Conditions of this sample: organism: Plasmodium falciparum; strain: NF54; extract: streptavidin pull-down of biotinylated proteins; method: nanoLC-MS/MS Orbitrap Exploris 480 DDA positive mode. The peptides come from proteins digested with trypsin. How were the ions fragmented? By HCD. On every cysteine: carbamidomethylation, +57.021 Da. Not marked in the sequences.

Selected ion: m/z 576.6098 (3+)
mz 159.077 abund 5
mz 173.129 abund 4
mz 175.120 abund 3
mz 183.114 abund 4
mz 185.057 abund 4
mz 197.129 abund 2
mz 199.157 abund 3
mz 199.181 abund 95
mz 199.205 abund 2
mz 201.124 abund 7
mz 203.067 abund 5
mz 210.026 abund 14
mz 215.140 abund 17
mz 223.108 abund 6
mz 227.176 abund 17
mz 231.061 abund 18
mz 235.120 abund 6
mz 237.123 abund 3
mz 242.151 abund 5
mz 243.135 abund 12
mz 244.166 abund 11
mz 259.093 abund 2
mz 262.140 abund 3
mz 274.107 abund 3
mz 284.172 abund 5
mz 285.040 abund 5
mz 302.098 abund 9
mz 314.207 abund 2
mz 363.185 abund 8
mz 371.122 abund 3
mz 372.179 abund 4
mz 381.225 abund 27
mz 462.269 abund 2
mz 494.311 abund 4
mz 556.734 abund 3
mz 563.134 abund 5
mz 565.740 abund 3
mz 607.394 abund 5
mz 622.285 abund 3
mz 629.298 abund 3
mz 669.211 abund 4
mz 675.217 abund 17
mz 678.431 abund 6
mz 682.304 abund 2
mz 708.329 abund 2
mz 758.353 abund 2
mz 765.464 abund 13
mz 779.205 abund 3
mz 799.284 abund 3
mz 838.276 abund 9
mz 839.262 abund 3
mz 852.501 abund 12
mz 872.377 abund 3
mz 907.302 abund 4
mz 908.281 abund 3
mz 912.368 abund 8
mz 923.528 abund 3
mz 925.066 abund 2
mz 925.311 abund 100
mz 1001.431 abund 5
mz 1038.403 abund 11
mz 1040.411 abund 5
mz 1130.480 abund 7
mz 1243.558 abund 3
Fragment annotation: 215.140 -> a2, 243.135 -> b2, 1130.480 -> y9, 1001.431 -> y8, 372.179 -> b3, 629.298 -> y5, 556.734 -> y9-H2O++, 565.740 -> y9++, 622.285 -> y10++, 1243.558 -> y10, 175.120 -> y1, 758.353 -> y6
Top hit: LEEIIEENESHTER
Conf.: 90%
Other possibilities: none close
Mass error: +3.8 ppm; Matched intensity: 11%; Order not shown by the fragments: L1-E2, E7-N8, S10-E13